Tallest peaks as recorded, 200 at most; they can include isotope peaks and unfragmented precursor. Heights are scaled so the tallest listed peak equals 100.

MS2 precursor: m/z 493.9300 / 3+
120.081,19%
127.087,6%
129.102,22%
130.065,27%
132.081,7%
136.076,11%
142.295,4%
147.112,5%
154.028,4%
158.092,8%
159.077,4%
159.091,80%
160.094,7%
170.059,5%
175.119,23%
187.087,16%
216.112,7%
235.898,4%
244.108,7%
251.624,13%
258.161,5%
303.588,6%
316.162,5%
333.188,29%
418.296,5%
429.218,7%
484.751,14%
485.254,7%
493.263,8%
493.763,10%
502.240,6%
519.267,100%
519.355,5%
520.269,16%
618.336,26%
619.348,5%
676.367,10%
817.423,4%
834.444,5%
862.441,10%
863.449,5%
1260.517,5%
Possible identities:
  KIETFGWVWSAR: 99%
Modifications: none | Chemical formula: C71H102N18O17 | Monoisotopic mass: 1478.7670 Da | Backbone bonds with an ion: 6 of 11 | Source protein: asparagine--tRNA ligase (H312_01055, A0A059F2Z9) | Measured neutral mass: 1478.768 Da
What each peak is: imm(F) at 120.081; y1-NH3+ at 158.092; int(SA) at 159.077; imm(W) at 159.091; imm(W) isotope at 160.094; y1+ at 175.119; int(GW-CO) at 216.112; int(GW) at 244.108; y4-NH3++ at 251.624; y3-NH3+ at 316.162; y3+ at 333.188; y4-NH3+ at 502.240; y4+ at 519.267; y4+ isotope at 520.269; y5+ at 618.336; b5+ at 619.348; b6+ at 676.367; b7+ at 862.441; b7+ isotope at 863.449

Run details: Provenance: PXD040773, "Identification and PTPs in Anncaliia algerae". This sample is of Anncaliia algerae origin. Sample conditions: material: purified polar tubes from germinated spores; extract: total extract: 2.5% SDS with 100 mM DTT. enzyme=trypsin. Tandem mass spectra were obtained on Q Exactive HF by means of HCD fragmentation.